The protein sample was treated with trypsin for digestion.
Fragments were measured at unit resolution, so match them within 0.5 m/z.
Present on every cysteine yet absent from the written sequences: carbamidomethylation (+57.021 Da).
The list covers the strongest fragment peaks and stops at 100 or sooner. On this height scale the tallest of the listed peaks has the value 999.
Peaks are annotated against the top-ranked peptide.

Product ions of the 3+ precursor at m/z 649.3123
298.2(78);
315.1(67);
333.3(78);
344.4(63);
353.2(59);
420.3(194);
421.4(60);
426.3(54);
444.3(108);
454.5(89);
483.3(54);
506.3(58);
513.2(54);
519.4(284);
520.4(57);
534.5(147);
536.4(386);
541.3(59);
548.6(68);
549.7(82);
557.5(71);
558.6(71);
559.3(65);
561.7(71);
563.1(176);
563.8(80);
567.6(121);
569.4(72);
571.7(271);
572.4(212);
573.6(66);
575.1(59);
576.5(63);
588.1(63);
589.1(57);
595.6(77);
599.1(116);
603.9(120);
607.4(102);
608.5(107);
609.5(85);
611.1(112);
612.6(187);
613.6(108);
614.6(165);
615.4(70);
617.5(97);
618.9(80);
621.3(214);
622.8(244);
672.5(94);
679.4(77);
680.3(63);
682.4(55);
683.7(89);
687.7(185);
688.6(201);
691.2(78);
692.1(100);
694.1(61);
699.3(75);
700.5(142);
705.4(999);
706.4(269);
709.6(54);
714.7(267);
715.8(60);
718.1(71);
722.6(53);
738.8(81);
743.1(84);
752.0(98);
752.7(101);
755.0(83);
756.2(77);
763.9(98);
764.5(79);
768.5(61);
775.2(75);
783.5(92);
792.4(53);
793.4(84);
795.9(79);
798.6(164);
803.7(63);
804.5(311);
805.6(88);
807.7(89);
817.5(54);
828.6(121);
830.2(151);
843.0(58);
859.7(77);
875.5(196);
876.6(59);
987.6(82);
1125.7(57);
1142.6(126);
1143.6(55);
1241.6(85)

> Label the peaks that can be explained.
705.4	y6
536.4	b9^2
804.5	y7
519.4	y5
706.4	y6+i
714.7	b12^2
621.3	b11^2
875.5	y8
420.3	y4
612.6	b11-18^2
563.1	b10-18^2
798.6	b14-18^2
700.5	b6
1142.6	b10
828.6	b7
444.3	b4
752.0	y13^2
763.9	b13^2
805.6	y7+i
1241.6	b11
755.0	b13-18^2
987.6	y9-17
333.3	y3
421.4	y4+i
876.6	y8+i
520.4	y5+i
682.4	b6-18
1143.6	b10+i
426.3	b4-18

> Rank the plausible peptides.
DSIQQQQNEAVWVSEGK [99%]

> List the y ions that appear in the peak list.
y3, y4, y5, y6, y7, y8 and y13.

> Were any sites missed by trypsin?
It has none.

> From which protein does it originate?
Tight junction protein 2 (Tjp2, Q9Z0U1, Mus musculus), residues 855 to 871 (other genes whose proteins hold it: 2).

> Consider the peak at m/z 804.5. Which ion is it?
The signal at m/z 804.5 corresponds to y7, namely the last 7 residues (VWVSEGK), charge 1+.